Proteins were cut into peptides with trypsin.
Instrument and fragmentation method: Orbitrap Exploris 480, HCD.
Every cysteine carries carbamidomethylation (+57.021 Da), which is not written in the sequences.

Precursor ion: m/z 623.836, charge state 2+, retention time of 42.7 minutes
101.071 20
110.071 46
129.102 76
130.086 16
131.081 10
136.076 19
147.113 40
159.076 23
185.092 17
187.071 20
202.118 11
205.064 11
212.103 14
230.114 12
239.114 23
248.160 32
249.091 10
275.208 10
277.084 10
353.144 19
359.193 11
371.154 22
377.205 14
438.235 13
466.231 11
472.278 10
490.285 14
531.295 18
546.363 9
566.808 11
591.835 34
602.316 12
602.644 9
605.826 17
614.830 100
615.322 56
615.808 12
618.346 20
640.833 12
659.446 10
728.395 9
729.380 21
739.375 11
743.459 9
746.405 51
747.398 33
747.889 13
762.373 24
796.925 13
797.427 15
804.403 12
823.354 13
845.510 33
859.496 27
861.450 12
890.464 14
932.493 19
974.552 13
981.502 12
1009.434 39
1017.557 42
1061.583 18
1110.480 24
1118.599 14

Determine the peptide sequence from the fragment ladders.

In neutral form, the 2+ precursor at m/z 623.836 has a mass of 1245.657 Da.

y series | from C-terminus | start H2O + H+ (19.018):
y1 147.113: +128.095 = K
y2 248.160: +101.047 = T
y3 377.205: +129.045 = E
y4 490.285: +113.080 = L/I
y5 618.346: +128.061 = Q
y6 746.405: +128.059 = Q
y7 859.496: +113.091 = L/I
y9 1017.557: +158.061 = possibly A + S, or G + T (order not shown)
y10 1118.599: +101.042 = T
The gap from the last y ion to the whole peptide (MH+) is 128.07, which corresponds to Q

Reading, N- to C-terminus: QT[158.061 Da]LQQLETK (unresolved stretches are given as masses). Leu and Ile weigh the same, so both are written L.

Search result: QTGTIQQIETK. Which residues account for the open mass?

The gap of 158.061 is GT, calculated 158.069.
Whole peptide: calculated 1245.656 Da, measured 1245.657.

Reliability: near certain, 99%
Peak assignments:
  614.830 parent-H2O++
  129.102 y1-H2O
  615.322 parent-NH3++
  746.405 y6
  1017.557 y9
  147.113 y1
  248.160 y2
  859.496 y7
  159.076 internal TG
  371.154 b4-NH3
  729.380 y6-NH3
  101.071 a1
  618.346 y5
  130.086 y1-NH3
  490.285 y4
  377.205 y3
  1118.599 y10
  212.103 b2-H2O
  981.502 b9-H2O
  230.114 b2
  359.193 y3-H2O
  739.375 b7-H2O
  202.118 a2
  131.081 internal TG-CO
  472.278 y4-H2O
  728.395 y6-H2O
Apparently also in the isolation window: DASEGEIASLKK, 2+, precursor 624.33. Ions: b2 187.071, y2 275.208, y5 546.363, y6 659.446, y8 845.510, y9 974.552, y10 1061.583